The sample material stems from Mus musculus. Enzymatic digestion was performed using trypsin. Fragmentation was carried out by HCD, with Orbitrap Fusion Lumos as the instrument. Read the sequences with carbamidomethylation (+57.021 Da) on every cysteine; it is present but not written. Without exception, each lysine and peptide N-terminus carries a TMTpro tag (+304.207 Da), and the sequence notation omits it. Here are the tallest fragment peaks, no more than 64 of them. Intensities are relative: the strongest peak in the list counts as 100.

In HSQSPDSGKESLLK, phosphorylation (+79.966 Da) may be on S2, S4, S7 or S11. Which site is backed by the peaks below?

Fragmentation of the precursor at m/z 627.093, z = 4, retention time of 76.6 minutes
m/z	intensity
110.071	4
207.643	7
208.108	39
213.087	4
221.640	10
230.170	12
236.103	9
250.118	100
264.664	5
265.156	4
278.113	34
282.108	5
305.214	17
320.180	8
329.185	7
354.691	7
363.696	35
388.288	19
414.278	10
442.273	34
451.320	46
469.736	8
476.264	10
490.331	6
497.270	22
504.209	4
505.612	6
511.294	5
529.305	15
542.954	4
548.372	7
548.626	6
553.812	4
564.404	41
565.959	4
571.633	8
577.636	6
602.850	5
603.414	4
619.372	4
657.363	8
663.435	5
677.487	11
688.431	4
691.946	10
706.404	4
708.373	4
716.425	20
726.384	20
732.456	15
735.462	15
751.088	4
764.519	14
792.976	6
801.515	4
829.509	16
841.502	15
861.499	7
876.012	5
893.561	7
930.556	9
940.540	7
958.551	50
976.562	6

A fit to b3²⁺ at 329.185, b2 at 529.305 and b3 at 657.363 is obtained with S4 and not with S2. There is a fit between y8²⁺ at 735.462, y9²⁺ at 792.976 and y10²⁺ at 841.502 and S4, and none between y8²⁺ at 735.462, y9²⁺ at 792.976 and y10²⁺ at 841.502 and S7. The assignment to S4 agrees with y8²⁺ at 735.462, y4 at 764.519 and y10²⁺ at 841.502, while the assignment to S11 does not. Answer: S4 (HSQS[+79.9663]PDSGKESLLK).

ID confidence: 99%
Fragment assignments:
110.07,immonium H
213.09,internal PD
221.64,b1²⁺
265.16,b2²⁺
305.21,tag ion
320.18,b3-H2O²⁺
329.19,b3²⁺
363.70,b4-H3PO4²⁺
414.28,a1
442.27,b1
451.32,y1
469.74,b6-H3PO4²⁺
490.33,internal GK
511.29,b2-H2O
529.31,b2
564.40,y2
619.37,internal GKE
657.36,b3
663.44,y6²⁺
677.49,y3
691.95,y7²⁺
706.40,internal SGKE
726.38,b4-H3PO4
735.46,y8²⁺
764.52,y4
792.98,y9²⁺
841.50,y10²⁺
876.01,y11-H3PO4²⁺
893.56,y5